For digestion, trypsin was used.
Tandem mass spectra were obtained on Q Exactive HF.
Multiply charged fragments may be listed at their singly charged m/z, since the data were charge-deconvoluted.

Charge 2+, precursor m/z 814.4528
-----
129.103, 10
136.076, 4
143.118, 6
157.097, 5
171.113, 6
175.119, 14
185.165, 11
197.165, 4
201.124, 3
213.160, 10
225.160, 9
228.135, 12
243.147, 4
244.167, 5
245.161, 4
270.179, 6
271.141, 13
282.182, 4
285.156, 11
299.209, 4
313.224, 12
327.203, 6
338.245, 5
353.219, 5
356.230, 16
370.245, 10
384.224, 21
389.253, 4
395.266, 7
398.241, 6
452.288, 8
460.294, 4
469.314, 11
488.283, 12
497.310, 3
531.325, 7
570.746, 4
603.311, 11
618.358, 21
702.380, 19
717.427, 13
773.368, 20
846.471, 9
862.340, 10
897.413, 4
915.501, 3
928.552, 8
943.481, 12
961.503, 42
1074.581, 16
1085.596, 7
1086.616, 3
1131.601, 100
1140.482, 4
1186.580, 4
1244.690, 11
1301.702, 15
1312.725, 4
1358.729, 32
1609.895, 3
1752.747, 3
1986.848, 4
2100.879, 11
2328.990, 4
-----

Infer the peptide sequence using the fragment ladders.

The precursor at m/z 814.4528, charge 2+, has a neutral mass of 1626.891 Da.

y ions, from the C-terminus, starting at water plus a proton (19.018):
y1 175.119: +156.101 = R
y3 389.253: +214.134 = tentatively L/I + T, order unknown
y4 460.294: +71.041 = A
y5 531.325: +71.031 = A
y6 618.358: +87.033 = S
y7 717.427: +99.069 = V
y8 846.471: +129.044 = E
y9 961.503: +115.032 = tentatively D
y10 1074.581: +113.078 = L/I
y11 1131.601: +57.020 = G
y12 1244.690: +113.089 = L/I
y13 1301.702: +57.012 = G
y14 1358.729: +57.027 = G
Subtract the last y ion from the whole peptide (MH+): 269.17 = tentatively L/I + R, order unknown

Take a proton (1.007) as the start and read the b series from the N-terminus:
b? 157.097: +156.090 = tentatively R, or G + V, order unknown
b? 270.179: +113.082 = L/I
b? 327.203: +57.024 = G
b? 384.224: +57.021 = G
b? 497.310: +113.086 = L/I

These steps get as far as [156.090]LGGLGL[115.032]EVSAA[214.134]R, leaving the gaps open. L = Leu or Ile.

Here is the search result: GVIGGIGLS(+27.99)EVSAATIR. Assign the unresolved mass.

- GV: calculated 156.090, observed 156.090
- S(+27.99): calculated 115.027, observed 115.032
- TI: calculated 214.132, observed 214.134
Its calculated mass is 1626.894 Da, and the precursor gives 1626.891.

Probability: 90%
Peak annotations:
| m/z | ion |
|---|---|
| 1131.601 | y11 |
| 961.503 | y9 |
| 1358.729 | y14 |
| 618.358 | y6 |
| 384.224 | b5 |
| 1074.581 | y10 |
| 356.230 | a5 |
| 1301.702 | y13 |
| 175.119 | y1 |
| 717.427 | y7 |
| 943.481 | y9-H2O |
| 228.135 | int(IGG) |
| 1244.690 | y12 |
| 185.165 | int(VI-CO) |
| 285.156 | int(GGIG) |
| 469.314 | a6 |
| 213.160 | int(VI) |
| 129.103 | a2 |
| 846.471 | y8 |
| 531.325 | y5 |
| 270.179 | b3 |
| 143.118 | int(IG-CO) |
| 327.203 | b4 |
| 171.113 | int(IG) |
| 157.097 | b2 |
| 460.294 | y4 |
| 389.253 | y3 |
| 299.209 | a4 |
| 497.310 | b6 |